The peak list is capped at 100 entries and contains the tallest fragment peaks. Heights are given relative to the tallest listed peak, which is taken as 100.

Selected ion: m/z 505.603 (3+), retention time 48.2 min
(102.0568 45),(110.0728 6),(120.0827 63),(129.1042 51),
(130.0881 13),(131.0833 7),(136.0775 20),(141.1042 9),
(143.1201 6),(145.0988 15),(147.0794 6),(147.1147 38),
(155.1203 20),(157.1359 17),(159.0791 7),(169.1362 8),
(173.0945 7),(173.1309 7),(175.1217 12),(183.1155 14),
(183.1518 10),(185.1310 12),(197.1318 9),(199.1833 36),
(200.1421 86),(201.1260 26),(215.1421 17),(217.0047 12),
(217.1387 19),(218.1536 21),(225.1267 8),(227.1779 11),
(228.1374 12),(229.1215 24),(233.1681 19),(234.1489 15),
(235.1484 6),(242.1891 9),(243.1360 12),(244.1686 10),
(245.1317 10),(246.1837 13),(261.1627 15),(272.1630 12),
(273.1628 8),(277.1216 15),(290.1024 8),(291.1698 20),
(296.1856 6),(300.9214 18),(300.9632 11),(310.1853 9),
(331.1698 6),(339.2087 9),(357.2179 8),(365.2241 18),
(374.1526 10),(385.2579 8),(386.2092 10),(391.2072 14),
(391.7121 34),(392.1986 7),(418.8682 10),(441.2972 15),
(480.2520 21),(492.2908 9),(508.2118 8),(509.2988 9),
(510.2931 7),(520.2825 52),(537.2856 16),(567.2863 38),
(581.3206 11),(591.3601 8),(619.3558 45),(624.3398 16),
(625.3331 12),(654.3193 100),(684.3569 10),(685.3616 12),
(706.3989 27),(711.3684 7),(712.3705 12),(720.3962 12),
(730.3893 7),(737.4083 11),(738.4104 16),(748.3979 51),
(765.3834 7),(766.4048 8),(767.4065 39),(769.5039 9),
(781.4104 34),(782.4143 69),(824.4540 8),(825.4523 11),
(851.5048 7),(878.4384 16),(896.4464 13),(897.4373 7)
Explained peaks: 102.0568: imm. E | 120.0827: imm. F | 129.1042: y1-H2O | 130.0881: y1-NH3 | 136.0775: imm. Y | 147.1147: y1 | 183.1155: y3(2+) | 200.1421: y2-H2O | 201.1260: y2-NH3 | 218.1536: y2 | 242.1891: b2 | 290.1024: int(SSD) | 339.2087: b3-H2O | 357.2179: b3 | 365.2241: y3 | 480.2520: y4 | 492.2908: a4 | 520.2825: b4 | 567.2863: y5 | 591.3601: a5 | 619.3558: b5 | 654.3193: y6 | 730.3893: b6-H2O | 748.3979: b6 | 767.4065: y7 | 878.4384: y8-H2O | 896.4464: y8
Best match: KLDYVELSSDFAK (prob. 99%)
Mods: none
Explained intensity: 46%
Bond coverage: 11 of 12
Order not shown by the fragments: K1-L2

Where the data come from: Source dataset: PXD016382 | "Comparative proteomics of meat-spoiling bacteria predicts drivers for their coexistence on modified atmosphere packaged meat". Recorded for this sample: material: bacterial cells; medium: meat simulation medium; time: exponential growth phase. Enzyme used for proteolysis: trypsin. Acquisition details: instrument Q Exactive HF-X, fragmentation HCD.